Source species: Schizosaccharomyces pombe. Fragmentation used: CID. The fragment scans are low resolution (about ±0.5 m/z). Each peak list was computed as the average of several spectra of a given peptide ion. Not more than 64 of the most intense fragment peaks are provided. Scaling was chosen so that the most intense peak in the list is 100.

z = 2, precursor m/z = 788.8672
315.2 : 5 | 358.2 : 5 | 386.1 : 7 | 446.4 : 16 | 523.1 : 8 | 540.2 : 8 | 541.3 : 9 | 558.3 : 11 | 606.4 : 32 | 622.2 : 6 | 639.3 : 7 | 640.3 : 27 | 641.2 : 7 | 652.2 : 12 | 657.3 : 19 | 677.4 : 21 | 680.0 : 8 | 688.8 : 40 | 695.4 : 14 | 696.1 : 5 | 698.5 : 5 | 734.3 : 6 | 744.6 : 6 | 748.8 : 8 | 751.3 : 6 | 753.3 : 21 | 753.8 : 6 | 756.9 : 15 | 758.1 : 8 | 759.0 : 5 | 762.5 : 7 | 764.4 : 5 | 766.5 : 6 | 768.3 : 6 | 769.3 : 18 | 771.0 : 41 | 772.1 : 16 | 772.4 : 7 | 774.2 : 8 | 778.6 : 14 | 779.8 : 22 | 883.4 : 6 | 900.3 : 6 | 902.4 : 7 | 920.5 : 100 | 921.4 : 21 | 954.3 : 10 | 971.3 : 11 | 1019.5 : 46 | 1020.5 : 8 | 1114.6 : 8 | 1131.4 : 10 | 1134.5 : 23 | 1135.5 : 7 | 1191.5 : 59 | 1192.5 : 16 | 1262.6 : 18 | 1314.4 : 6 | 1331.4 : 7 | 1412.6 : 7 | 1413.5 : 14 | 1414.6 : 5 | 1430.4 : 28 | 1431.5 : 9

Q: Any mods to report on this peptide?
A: Yes, list carbamidomethylation on C11.

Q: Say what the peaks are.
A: 446.4 y4, 606.4 y5 +C[Carbamidomethyl], 677.4 y6 +A, 920.5 y8 +EN, 1019.5 y9 +V, 1134.5 y10 +D, 1191.5 y11 +G, 1262.6 y12 +A, 688.8 y13²⁺ +N, 753.3 y14²⁺ +E, 315.2 b3 +AEN, 386.1 b4 +A, 558.3 b6 +GD, 657.3 b7 +V, 900.3 b9 +EN, 971.3 b10 +A, 1131.4 b11 +C[Carbamidomethyl], 1331.4 b13 +SL, 1430.4 b14 +V, 902.4 y8-H2O, 540.2 b6-H2O, 541.3 b6-NH3, 639.3 b7-H2O, 640.3 b7-NH3, 768.3 b8-H2O, 769.3 b8-NH3, 883.4 b9-NH3, 954.3 b10-NH3, 1114.6 b11-NH3, 1314.4 b13-NH3, 1412.6 b14-H2O, 1413.5 b14-NH3, 358.2 a4, 779.8 precursor-H2O²⁺, 641.2 b7-NH3 M+1, 921.4 y8 M+1, 1020.5 y9 M+1, 1135.5 y10 M+1, 1192.5 y11 M+1, 1414.6 b14-NH3 M+1, 1431.5 b14 M+1

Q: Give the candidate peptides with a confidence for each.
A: AENAGDVENAC[Carbamidomethyl]SLVK
Assignment confidence: confident, 99%
Competing matches: nothing close

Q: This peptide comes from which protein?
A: V-type proton ATPase subunit d (vma6, O13753), residues 254 to 268.

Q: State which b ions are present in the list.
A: b3, b4, b6, b7, b9, b10, b11, b13 and b14.